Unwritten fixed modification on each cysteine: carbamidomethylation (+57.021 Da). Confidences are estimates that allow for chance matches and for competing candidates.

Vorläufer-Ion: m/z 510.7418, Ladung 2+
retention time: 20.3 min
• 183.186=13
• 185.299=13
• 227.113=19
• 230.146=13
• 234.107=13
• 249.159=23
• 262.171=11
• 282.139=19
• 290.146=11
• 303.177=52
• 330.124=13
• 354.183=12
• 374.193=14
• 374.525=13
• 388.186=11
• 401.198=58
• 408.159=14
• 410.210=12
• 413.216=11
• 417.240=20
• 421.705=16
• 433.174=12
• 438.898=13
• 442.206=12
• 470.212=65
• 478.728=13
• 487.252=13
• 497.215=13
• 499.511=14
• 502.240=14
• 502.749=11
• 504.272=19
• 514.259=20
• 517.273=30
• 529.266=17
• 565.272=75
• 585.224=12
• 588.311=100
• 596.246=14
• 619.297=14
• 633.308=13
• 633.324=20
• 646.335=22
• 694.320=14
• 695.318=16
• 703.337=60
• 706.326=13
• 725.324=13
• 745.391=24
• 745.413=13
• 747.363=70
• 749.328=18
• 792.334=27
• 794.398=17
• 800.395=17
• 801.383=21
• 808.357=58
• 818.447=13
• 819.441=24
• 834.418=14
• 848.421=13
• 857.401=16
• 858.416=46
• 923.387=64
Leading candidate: YGPDAQVDR (prob. 0.99)
Molecular formula: C43H65N13O16
Explained intensity: 15%
Bond coverage: 5 of 8
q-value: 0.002
Protein match: DNA-dependent protein kinase catalytic subunit (PRKDC, P78527)
Protein positions: 1437-1445
Precursor neutral mass: 1019.469 Da
Stretches of unproven order: Y1-G2, Q6-V7, D8-R9
Peak annotations:
290.146  y2
433.174  b4
517.273  y4
588.311  y5
703.337  y6
800.395  y7

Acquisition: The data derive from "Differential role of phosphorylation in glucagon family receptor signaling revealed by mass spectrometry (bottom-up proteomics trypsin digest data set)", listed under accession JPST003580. Species: Homo sapiens. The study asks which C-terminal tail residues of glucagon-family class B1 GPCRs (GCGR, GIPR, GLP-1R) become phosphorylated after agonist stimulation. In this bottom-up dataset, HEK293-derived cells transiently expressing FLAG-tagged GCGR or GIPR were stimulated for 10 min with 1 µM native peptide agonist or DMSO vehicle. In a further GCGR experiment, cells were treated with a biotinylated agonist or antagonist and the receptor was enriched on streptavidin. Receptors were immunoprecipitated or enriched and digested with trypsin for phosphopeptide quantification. Conditions of this sample: strain: FreeStyle 293-F; material: cells; treatment: vehicle (DMSO); time: 10 min. Digestion: trypsin.